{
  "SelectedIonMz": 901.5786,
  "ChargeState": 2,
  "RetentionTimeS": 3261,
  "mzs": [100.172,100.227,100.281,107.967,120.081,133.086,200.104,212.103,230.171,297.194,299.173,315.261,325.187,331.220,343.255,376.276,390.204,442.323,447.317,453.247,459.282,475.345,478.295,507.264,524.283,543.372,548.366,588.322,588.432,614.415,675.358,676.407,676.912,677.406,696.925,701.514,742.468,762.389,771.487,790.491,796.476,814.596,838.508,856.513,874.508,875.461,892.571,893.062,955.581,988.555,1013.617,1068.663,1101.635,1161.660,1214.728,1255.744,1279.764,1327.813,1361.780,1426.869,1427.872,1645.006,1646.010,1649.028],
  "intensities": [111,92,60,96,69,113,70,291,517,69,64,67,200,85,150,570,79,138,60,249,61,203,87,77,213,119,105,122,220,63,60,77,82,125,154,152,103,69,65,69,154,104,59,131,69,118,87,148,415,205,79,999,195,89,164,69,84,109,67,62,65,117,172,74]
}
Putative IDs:
* [TMT6plex]-TQESSLLLLLVK[TMT6plex] (99%)
Elemental formula: C77[13C]8H150N16[15N]2O23 | Calculated monoisotopic mass: 1801.1330 Da | Error: +5.3 ppm | Share of listed intensity explained: 36% | Backbone bonds with an ion: 11 of 11 | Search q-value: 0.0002 | Observed mass: 1801.143 Da | Order not fixed by the main ion series: none
Marked peaks:
* 230.171 = intact tag
* 331.220 = b1
* 376.276 = y1
* 459.282 = b2
* 475.345 = y2
* 588.322 = b3
* 588.432 = y3
* 675.358 = b4
* 701.514 = y4
* 762.389 = b5
* 814.596 = y5
* 875.461 = b6
* 892.571 = parent-H2O++
* 893.062 = parent-NH3++
* 988.555 = b7
* 1101.635 = b8
* 1214.728 = b9
* 1327.813 = b10
* 1426.869 = b11
* 1427.872 = b11 iso1

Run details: The sample was taken from Rattus norvegicus. Digestion enzyme: trypsin. The peptide ions were fragmented by HCD; the mass spectrometer was Q Exactive HF.